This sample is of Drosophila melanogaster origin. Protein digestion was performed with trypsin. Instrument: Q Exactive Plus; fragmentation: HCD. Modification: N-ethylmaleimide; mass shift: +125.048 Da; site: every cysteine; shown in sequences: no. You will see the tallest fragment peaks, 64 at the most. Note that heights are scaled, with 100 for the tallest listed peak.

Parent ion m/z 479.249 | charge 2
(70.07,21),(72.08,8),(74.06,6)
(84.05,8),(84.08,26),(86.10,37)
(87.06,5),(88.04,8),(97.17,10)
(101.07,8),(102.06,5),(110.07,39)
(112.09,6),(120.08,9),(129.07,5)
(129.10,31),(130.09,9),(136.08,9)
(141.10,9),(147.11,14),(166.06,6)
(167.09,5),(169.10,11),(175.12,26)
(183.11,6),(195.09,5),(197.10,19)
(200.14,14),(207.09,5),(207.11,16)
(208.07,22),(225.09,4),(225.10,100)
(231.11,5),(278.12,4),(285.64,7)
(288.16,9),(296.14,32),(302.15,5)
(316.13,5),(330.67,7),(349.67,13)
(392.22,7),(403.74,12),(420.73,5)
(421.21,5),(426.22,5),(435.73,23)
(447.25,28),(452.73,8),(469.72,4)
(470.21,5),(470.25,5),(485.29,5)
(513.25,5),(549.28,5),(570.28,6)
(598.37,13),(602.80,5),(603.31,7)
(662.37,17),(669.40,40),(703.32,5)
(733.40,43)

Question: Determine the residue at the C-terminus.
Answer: Arginine, i.e. R.

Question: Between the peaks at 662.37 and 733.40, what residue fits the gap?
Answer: The observed gap, 71.03, agrees with the residue mass of alanine (A), 71.04.

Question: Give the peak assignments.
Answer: y1 +R at 175.12, y4 +NIM[Oxidation] at 549.28, y5 +L at 662.37, y6 +A at 733.40, y7++ +H at 435.73, b2 +SH at 225.10, b3 +A at 296.14, y4-CH4SO at 485.29, y5-CH4SO at 598.37, y6-CH4SO at 669.40, y7-CH4SO++ at 403.74, b2-H2O at 207.09, b3-H2O at 278.12, a2 at 197.10, precursor-CH4SO++ at 447.25, precursor-H2O++ at 470.25, L/I immonium at 86.10, N immonium at 87.06, H immonium at 110.07, R-NH3 immonium at 112.09

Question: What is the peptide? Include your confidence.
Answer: SHALNIM[Oxidation]R
Est. probability: 0.99

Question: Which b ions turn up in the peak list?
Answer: b2 and b3.